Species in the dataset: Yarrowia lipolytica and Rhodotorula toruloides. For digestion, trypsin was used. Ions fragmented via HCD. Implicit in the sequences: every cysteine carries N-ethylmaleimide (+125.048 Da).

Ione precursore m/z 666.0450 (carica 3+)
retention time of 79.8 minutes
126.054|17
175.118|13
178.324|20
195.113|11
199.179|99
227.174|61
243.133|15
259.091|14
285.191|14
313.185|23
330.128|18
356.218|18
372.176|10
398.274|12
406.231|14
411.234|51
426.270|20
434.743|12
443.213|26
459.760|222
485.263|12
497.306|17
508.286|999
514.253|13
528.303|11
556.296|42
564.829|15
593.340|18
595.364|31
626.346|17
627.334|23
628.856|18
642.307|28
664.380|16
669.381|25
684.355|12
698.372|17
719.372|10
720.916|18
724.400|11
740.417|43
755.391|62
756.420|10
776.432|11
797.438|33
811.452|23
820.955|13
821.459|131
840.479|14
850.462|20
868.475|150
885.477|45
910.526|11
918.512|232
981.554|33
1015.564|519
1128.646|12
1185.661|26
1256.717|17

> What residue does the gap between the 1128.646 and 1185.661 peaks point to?
They sit 57.015 apart, and that matches glycine (G) (residue mass 57.021).

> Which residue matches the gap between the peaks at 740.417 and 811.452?
Peak-to-peak difference 71.035; matches alanine (A), residue mass 71.037.

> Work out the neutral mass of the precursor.
Computed: 1995.113 Da. Method: (m/z − 1.00728) × 3.

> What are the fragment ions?
y1 (175.118) | y5 (595.364) | y6 (724.400) | y7 (821.459) | y7²⁺ (411.234) | y8 (918.512) | y8²⁺ (459.760) | y9 (1015.564) | y9²⁺ (508.286) | y10 (1128.646) | y10²⁺ (564.829) | y11 (1185.661) | y11²⁺ (593.340) | y12 (1256.717) | y12²⁺ (628.856) | y13²⁺ (664.380) | y14²⁺ (720.916) | y16²⁺ (820.955) | y17²⁺ (885.477) | b2 (227.174) | b3 (356.218) | b4 (485.263) | b5 (556.296) | b6 (669.381) | b7 (740.417) | b8 (811.452) | b9 (868.475) | b10 (981.554) | b9-H2O (850.462) | a2 (199.179) | a5 (528.303) | a9 (840.479) | int. PP (195.113) | int. LE (243.133) | int. EE (259.091) | int. LAAG (313.185) | int. EEA (330.128) | int. LEE (372.176) | int. LEEA (443.213)

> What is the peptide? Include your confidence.
LLEEALAAGLPPPEGLIHR (very strong)

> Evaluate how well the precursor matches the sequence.
The m/z calculates to 666.0457, so the error is -1.1 ppm.

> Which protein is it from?
Histone acetyltransferase (FGENESH: predicted gene_7.475, A0A0K3CET3, Rhodotorula toruloides), residues 996 to 1014; the same sequence is also encoded elsewhere (other genes: 1).